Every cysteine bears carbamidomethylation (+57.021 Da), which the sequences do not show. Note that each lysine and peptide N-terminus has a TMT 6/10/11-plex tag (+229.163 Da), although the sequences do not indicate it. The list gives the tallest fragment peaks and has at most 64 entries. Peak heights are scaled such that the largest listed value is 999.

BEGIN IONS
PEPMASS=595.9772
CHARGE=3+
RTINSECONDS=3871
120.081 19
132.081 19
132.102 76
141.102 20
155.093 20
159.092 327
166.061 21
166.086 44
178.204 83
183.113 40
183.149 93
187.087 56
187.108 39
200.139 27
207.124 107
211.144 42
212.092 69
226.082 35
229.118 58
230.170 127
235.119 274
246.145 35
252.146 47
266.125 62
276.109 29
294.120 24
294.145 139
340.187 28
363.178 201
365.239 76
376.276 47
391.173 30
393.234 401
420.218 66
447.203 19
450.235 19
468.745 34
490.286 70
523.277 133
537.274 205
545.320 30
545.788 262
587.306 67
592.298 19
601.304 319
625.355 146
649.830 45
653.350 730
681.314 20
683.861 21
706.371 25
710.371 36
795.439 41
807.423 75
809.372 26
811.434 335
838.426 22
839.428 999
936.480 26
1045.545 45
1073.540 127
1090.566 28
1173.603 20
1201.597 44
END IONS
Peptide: YPYWPHQPIENL
Confidence in the match: 99%
Modifications: only the fixed ones; Formula: C84[13C]4H121N18[15N]O21; Mass error: +0.5 ppm; Backbone bonds with an ion: 11 of 11; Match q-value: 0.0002; Protein match: ATP synthase peripheral stalk subunit d, mitochondrial (Atp5pd, Q9DCX2); Position in protein: 150-161; Organism: Mus musculus; Order taken from the database: none
Assigned peaks:
m/z 132.102: y1
m/z 246.145: y2
m/z 393.234: b1
m/z 490.286: b2
m/z 653.350: b3
m/z 839.428: b4
m/z 936.480: b5
m/z 1073.540: b6
m/z 537.274: b6 2+
m/z 1201.597: b7
m/z 601.304: b7 2+
m/z 649.830: b8 2+
m/z 706.371: b9 2+
m/z 229.118: y2-NH3
m/z 592.298: b7-H2O 2+
m/z 365.239: a1
m/z 625.355: a3
m/z 811.434: a4
m/z 1045.545: a6
m/z 1173.603: a7
m/z 183.149: internal PI-CO
m/z 207.124: internal PH-CO
m/z 211.144: internal PI
m/z 235.119: internal PH
m/z 266.125: internal HQ
m/z 340.187: internal PIE
m/z 363.178: internal PHQ
m/z 447.203: internal PYW
m/z 681.314: internal PYWPH
m/z 809.372: internal PYWPHQ
m/z 159.092: Imm-W
m/z 230.170: intact tag

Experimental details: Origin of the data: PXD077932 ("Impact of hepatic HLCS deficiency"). Species of origin: Mus musculus. Recorded for this sample: run type: fraction series; material: liver; genotype: Hlcs floxed; time: 24 h fasted; tmt mix: eGFP-injected control and iCre-injected Hlcs liver knockout; fraction: 5. The enzyme used for digestion was trypsin. Spectra were recorded on Orbitrap Fusion Lumos using HCD fragmentation.